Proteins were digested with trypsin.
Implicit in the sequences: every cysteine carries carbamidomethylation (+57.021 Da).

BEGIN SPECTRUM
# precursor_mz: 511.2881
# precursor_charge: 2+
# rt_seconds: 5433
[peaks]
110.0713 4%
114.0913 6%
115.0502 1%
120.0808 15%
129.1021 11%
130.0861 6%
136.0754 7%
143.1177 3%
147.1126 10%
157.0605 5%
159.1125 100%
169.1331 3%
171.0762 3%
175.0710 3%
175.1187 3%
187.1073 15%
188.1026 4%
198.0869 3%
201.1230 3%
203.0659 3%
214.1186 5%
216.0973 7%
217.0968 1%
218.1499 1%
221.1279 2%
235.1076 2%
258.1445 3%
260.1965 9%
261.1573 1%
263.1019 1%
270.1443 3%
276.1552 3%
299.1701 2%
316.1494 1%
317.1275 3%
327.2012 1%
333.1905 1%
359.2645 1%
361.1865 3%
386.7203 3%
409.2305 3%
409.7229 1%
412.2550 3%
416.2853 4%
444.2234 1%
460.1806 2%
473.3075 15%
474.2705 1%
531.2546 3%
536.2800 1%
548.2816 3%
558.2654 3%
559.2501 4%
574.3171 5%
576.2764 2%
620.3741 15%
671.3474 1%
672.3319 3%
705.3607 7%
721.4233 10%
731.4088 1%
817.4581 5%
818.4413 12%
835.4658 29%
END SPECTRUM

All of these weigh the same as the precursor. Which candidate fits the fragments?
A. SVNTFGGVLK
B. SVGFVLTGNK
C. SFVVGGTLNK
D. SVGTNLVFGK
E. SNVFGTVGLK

SVNTFGGVLK, option A.

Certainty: 99%
Peak assignments: 115.0502 -> GG internal; 120.0808 -> imm(F); 129.1021 -> y1-H2O; 130.0861 -> y1-NH3; 147.1126 -> y1; 159.1125 -> a2; 187.1073 -> b2; 188.1026 -> NT-CO internal; 198.0869 -> NT-H2O internal; 214.1186 -> VN internal; 216.0973 -> NT internal; 260.1965 -> y2; 327.2012 -> GGVL internal; 359.2645 -> y3; 361.1865 -> FGGV internal; 409.2305 -> y8-H2O^2; 409.7229 -> y8-NH3^2; 416.2853 -> y4; 473.3075 -> y5; 531.2546 -> b5-H2O; 620.3741 -> y6; 721.4233 -> y7; 817.4581 -> y8-H2O; 818.4413 -> y8-NH3; 835.4658 -> y8